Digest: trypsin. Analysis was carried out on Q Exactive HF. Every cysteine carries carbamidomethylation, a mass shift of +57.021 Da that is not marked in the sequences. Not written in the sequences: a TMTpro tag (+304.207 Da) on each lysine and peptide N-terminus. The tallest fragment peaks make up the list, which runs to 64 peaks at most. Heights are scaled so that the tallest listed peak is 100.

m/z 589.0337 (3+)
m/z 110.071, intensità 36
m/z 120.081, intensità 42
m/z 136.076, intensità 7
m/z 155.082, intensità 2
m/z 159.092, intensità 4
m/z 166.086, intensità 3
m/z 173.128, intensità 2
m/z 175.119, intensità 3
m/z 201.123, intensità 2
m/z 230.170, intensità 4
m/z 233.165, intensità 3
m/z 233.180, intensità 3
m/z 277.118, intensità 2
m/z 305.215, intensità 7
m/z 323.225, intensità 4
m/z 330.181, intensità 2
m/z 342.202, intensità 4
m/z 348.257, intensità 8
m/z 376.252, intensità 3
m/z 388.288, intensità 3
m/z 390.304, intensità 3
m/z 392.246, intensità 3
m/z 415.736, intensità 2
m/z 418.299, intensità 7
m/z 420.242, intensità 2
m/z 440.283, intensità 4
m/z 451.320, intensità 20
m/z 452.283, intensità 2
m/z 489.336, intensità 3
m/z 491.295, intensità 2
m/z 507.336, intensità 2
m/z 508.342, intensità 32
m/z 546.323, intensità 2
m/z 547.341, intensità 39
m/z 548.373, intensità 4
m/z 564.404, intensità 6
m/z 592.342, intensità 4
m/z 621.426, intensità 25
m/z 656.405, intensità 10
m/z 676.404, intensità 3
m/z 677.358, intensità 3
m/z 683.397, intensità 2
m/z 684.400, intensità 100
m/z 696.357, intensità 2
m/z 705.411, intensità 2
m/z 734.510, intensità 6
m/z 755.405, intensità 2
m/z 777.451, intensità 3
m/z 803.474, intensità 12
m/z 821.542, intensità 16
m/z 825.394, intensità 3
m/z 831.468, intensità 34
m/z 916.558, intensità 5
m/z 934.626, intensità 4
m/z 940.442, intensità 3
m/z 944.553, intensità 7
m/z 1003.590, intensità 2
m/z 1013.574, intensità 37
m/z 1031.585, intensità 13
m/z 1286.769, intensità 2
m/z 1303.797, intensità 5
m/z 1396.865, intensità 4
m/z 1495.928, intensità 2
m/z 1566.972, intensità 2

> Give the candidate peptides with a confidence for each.
IEHFISILGK [very high]

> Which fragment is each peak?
{"110.071": "H immonium", "120.081": "F immonium", "173.128": "internal-IS-CO", "201.123": "internal-IS", "305.215": "intact tag", "390.304": "a1", "418.299": "b1", "451.320": "y1", "508.342": "y2", "547.341": "b2", "621.426": "y3", "656.405": "a3", "684.400": "b3", "734.510": "y4", "803.474": "a4", "821.542": "y5", "831.468": "b4", "916.558": "a5", "934.626": "y6", "944.553": "b5", "1003.590": "a6", "1013.574": "b6-H2O", "1031.585": "b6"}

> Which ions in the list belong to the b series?
b1, b2, b3, b4, b5 and b6.